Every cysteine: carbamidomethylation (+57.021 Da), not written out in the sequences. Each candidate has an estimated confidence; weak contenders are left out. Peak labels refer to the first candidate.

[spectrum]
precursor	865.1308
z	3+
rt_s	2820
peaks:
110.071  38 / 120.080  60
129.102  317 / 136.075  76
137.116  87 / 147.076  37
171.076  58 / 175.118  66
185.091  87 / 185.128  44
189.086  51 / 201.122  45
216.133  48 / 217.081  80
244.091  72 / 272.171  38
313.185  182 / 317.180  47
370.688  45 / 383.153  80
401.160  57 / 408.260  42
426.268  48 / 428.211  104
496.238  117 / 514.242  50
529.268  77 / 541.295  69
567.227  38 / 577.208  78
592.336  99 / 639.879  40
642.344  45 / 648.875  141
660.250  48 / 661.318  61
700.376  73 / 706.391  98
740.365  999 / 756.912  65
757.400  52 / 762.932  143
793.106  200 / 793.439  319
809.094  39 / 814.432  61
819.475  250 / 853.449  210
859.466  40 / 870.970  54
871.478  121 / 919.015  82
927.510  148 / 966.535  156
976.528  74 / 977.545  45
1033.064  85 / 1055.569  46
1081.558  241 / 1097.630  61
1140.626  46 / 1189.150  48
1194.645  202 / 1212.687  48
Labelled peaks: 175.12 is y1 | 185.09 is int(PS) | 189.09 is a2 | 216.13 is int(SK) | 217.08 is b2 | 313.19 is int(PSK) | 370.69 is y6^2 | 383.15 is b4-H2O | 401.16 is b4 | 426.27 is int(PSKL) | 428.21 is int(DPSK) | 529.27 is b5 | 541.30 is int(PSKLD) | 642.34 is b6 | 700.38 is b13^2 | 740.37 is y6 | 756.91 is b14^2 | 793.11 is y21^3 | 793.44 is y21^3 isotope | 814.43 is b15^2 | 853.45 is y7 | 859.47 is precursor-NH3^3 | 870.97 is b16^2 | 919.02 is y16^2 | 927.51 is b17^2 | 966.54 is y8 | 976.53 is y17^2 | 1033.06 is b19^2 | 1081.56 is y9 | 1140.63 is y20^2 | 1189.15 is y21^2 | 1194.65 is y10
Proposed sequence: TDPSKLDSGKELKIDIIPNPQER
Estimated probability: 0.99
Close rivals: none
Modifications: none
Mass error: -2.1 ppm
Cleavages seen: 13 of 22
Precursor neutral mass: 2592.371 Da

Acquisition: The analysed material came from Homo sapiens. The sample: material: cell lysate; method: SILAC, Q Exactive; silac pair: MCF-10A vs MCF-7. Spectra were acquired by HCD fragmentation.